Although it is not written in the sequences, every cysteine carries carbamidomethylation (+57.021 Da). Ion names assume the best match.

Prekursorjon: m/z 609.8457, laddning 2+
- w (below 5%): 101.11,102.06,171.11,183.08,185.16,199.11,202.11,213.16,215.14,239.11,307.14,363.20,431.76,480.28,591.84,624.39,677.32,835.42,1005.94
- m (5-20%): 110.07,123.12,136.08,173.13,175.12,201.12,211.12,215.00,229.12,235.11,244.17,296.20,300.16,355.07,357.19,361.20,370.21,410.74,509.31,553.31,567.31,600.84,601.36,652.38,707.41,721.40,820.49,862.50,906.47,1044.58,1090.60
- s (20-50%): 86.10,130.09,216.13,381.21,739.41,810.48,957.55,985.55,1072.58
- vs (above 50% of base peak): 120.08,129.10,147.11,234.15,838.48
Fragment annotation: [(101.11, "immonium K"), (102.06, "a1+"), (120.08, "immonium F"), (129.10, "y1-H2O+"), (130.09, "y1-NH3+"), (147.11, "y1+"), (183.08, "b2-H2O+"), (216.13, "y2-H2O+"), (234.15, "y2+"), (235.11, "internal-FS"), (296.20, "internal-PVV"), (357.19, "b3+"), (361.20, "b7-H2O++"), (363.20, "y3-H2O+"), (370.21, "b7++"), (381.21, "y3+"), (410.74, "b8-H2O++"), (431.76, "y8++"), (480.28, "y4+"), (553.31, "b5+"), (567.31, "y5+"), (600.84, "precursor-H2O++"), (624.39, "a6+"), (652.38, "b6+"), (721.40, "b7-H2O+"), (739.41, "b7+"), (810.48, "a8+"), (838.48, "b8+"), (862.50, "y8+"), (957.55, "a9+"), (985.55, "b9+"), (1044.58, "a10+"), (1072.58, "b10+")]
Best match: [+42.0106]-SARPVVSVFSK (prob. 99%)
Molecular formula: C55H91N15O16; Theoretical neutral mass: 1217.6768 Da; Explained intensity: 76%; Bond coverage: 7 of 10; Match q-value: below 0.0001; Source protein: Large ribosomal subunit protein uL4 C-terminal domain-containing protein (Esi_0454_0002, D7G1N6); Species: Ectocarpus siliculosus

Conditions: Source species: Ectocarpus siliculosus. Sample conditions: strain: Ec32; material: histones from isolated nuclei; extract: acid-extracted histones, SDS-PAGE gel band, protease digest. Digestion of the proteins employed trypsin. Peptides were fragmented with HCD and the spectra were recorded on Q Exactive HF-X.